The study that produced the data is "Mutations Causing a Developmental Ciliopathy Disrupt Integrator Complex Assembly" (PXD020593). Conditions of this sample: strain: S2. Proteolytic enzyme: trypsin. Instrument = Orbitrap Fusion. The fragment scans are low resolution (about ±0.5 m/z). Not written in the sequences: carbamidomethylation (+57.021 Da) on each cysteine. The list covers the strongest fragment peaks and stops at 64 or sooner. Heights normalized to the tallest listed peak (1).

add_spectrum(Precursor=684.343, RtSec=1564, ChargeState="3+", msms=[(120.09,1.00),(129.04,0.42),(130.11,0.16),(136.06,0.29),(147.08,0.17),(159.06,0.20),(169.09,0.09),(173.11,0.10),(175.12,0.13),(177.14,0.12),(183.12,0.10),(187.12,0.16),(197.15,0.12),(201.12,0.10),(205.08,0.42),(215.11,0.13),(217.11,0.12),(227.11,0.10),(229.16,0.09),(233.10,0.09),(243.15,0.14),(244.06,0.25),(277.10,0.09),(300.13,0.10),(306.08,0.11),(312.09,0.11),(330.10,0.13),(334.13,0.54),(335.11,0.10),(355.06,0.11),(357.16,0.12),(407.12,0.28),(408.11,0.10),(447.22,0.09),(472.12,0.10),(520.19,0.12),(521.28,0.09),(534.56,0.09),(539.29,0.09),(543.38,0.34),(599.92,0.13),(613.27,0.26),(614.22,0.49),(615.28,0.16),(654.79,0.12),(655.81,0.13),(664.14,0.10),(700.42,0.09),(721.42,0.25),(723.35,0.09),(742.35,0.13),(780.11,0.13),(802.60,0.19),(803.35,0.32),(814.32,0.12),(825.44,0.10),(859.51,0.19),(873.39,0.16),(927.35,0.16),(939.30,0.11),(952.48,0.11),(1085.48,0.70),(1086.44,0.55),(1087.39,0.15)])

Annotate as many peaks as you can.
120.09 → F immonium
1085.48 → y9
1086.44 → y9 iso1
334.13 → b3
614.22 → y5
129.04 → y1-H2O
205.08 → b2
543.38 → y9^2+
803.35 → y13^2+
136.06 → Y immonium
721.42 → y12^2+
859.51 → y14^2+
147.08 → y1
873.39 → y7
615.28 → y5 iso1
243.15 → y2-NH3
599.92 → y10^2+
742.35 → y6
177.14 → a2
952.48 → y16^2+
306.08 → a3
664.14 → y11^2+
447.22 → b4

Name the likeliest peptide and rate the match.
FGEIYDQLPDMKPEQLK - 99%

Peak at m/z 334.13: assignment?
It is b3 at m/z 334.13: the first 3 residues (FGE), charge 1+.

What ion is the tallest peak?
Identity of m/z 120.09: F immonium - the immonium ion of phenylalanine.

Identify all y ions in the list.
y1, y5, y6, y7, y9, y10, y11, y12, y13, y14 and y16.